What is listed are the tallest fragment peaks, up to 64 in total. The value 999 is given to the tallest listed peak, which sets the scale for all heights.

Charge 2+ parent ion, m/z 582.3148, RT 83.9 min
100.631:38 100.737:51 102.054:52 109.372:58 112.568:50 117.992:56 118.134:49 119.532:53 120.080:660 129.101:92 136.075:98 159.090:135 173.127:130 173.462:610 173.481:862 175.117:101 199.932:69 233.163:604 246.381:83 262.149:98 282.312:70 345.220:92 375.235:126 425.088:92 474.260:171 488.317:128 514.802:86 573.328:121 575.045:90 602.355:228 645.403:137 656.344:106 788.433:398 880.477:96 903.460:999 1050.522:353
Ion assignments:
* 120.080 = imm(F)
* 159.090 = imm(W)
* 175.117 = y1
* 233.163 = a2
* 262.149 = y2
* 375.235 = y3
* 488.317 = y4
* 602.355 = y5
* 788.433 = y6
* 903.460 = y7
* 1050.522 = y8
Possible sequences:
1. IFDWNIISR: 99%
PTMs: none | Taxon: Labeo rohita | Observed mass: 1162.615 Da | Residues the ladder does not order: none

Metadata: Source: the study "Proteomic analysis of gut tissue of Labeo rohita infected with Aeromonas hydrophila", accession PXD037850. In terms of species, the sample is from Labeo rohita. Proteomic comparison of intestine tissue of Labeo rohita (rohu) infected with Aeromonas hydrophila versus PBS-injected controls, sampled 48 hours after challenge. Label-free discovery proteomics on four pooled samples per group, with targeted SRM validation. Sample details: material: intestine tissue; treatment: vehicle (PBS injection); time: 48 hours post infection. Digestion: trypsin. The spectra come from Orbitrap Fusion, and fragmentation was by HCD.